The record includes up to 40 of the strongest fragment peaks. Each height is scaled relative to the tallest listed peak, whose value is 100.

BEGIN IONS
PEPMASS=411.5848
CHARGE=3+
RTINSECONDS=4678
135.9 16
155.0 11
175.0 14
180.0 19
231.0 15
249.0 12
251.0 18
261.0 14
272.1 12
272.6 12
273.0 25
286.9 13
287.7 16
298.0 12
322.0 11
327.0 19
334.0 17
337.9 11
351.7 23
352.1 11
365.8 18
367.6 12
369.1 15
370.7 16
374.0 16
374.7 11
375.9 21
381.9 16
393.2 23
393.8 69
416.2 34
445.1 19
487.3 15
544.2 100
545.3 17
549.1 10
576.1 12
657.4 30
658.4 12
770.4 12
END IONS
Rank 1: IM[Oxidation]TTLIGALRK
Confidence in the match: 99%
Alternative assignments: none found
Modified residues: oxidation on M2
Matched intensity: 38%
Backbone bonds with an ion: 6 of 10
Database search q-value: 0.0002
From protein: Acetyl-CoA C-acyltransferase (H16_A0170, Q0KF99)
Taxon: Cupriavidus necator
Precursor neutral mass: 1231.733 Da
Explained peaks: y(3) 416.2; y(4) 487.3; y(5) 544.2; y(5)++ 272.6; y(6) 657.4; y(7) 770.4; b(2) 261.0; b(4)-H2O 445.1; a(3) 334.0; y(10)+++ or b(7)++ 374.0; y(5) M+1 545.3; y(6) M+1 658.4

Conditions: The sample was sourced from Cupriavidus necator H16. Recorded for this sample: strain: H16 (ATCC 17699); material: cell pellet; medium: defined minimal medium DSM 55 modified. Digest: trypsin. MS instrument: Orbitrap Fusion Lumos. Expect fragment mass errors of up to 0.5 m/z.